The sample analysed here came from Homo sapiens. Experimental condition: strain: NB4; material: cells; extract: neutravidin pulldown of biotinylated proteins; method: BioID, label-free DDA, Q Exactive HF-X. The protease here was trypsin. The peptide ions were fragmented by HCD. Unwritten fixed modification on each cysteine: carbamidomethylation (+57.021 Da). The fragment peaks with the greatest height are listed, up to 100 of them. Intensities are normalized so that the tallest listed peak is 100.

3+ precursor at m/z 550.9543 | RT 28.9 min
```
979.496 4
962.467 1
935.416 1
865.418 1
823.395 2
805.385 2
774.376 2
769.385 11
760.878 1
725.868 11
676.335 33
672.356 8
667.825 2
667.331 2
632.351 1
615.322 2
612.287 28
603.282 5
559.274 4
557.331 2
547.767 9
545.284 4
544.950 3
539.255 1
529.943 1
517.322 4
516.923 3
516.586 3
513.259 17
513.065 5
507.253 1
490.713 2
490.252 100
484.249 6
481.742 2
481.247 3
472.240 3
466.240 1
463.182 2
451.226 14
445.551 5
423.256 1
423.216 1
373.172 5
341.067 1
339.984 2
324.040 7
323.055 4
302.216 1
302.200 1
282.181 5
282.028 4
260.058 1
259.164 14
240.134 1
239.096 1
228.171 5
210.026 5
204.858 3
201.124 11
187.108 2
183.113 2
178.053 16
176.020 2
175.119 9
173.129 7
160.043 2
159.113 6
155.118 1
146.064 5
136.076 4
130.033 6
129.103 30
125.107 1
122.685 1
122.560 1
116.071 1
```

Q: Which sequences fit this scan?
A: LSVKEDPSYDSVRR
P(correct): 0.99

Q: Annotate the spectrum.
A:
* 175.119 = y1
* 517.322 = y4
* 259.164 = y4++
* 632.351 = y5
* 979.496 = y8
* 490.252 = y8++
* 547.767 = y9++
* 612.287 = y10++
* 676.335 = y11++
* 451.226 = y11+++
* 725.868 = y12++
* 484.249 = y12+++
* 769.385 = y13++
* 513.259 = y13+++
* 201.124 = b2
* 557.331 = b5
* 672.356 = b6
* 615.322 = y5-NH3
* 865.418 = y7-NH3
* 962.467 = y8-NH3
* 481.247 = y8-H2O++
* 481.742 = y8-NH3++
* 539.255 = y9-NH3++
* 603.282 = y10-H2O++
* 667.331 = y11-H2O++
* 667.825 = y11-NH3++
* 760.878 = y13-NH3++
* 183.113 = b2-H2O
* 282.181 = b3-H2O
* 173.129 = a2
* 544.950 = precursor-H2O+++
* 159.113 = int. SV-CO
* 187.108 = int. SV
* 228.171 = int. VK
* 373.172 = int. KED
* 463.182 = int. DPSY
* 472.240 = int. VKED
* 136.076 = imm(Y)
* 545.284 = precursor-H2O+++ 13C